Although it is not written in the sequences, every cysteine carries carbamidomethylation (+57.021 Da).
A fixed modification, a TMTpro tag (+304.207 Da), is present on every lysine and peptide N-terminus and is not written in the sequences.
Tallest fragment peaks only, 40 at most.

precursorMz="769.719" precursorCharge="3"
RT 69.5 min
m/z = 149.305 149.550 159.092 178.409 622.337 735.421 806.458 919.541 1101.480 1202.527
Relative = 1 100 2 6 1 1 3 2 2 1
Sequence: TDTLAIWTSSSFQSDTSR 90%
Monoisotopic mass: 2306.1351 Da
Bond coverage: 6 of 17
Protein's organism: Homo sapiens
Neutral mass: 2306.135 Da
Stretches of unproven order: T1-T3, S9-R18
Assigned peaks: imm(W) = 159.092, b3 = 622.337, b4 = 735.421, b5 = 806.458, b6 = 919.541, y10 = 1101.480, y11 = 1202.527

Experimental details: The biological source of the sample is Homo sapiens. Conditions of this sample: strain: HCT116; material: cell lysate; extract: soluble fraction after 48-58 °C heat gradient; multiplexed treatments: water control, O-acetyl-ADP-ribose, ADP-ribose, nicotinamide, NAD, AMP (1 mM each). Digest: trypsin. Measured on Orbitrap Fusion Lumos (HCD).